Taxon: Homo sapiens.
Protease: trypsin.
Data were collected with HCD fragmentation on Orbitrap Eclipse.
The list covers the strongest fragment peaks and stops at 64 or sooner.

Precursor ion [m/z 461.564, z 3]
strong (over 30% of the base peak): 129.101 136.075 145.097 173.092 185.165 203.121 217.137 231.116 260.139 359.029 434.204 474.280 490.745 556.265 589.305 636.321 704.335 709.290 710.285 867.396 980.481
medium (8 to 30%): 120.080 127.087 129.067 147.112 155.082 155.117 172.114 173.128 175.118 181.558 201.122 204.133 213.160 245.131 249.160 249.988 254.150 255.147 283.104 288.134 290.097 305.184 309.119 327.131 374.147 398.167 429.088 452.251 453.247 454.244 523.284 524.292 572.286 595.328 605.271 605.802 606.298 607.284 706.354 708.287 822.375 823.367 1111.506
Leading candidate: ATVMLYDDGNKR [99%]
Elemental formula: C58H95N17O20S; Calculated monoisotopic mass: 1381.6660 Da; Bonds covered: 8 of 11; Protein match: Vasodilator-stimulated phosphoprotein (VASP, P50552); Position in protein: 11-22; Species: Homo sapiens; Measured neutral mass: 1381.670 Da; Order not fixed by the main ion series: A1-T2, G9-K11
Annotated peaks:
mz,ion
136.08,immonium Y
145.10,a2
155.08,b2-H2O
173.09,b2
175.12,y1
254.15,b3-H2O
434.20,y7 2+
474.28,y4
490.75,y8 2+
556.27,y9 2+
572.29,y5-NH3
589.31,y5
605.80,y10 2+
606.30,y10 2+ iso1
704.34,y6
867.40,y7
980.48,y8
1111.51,y9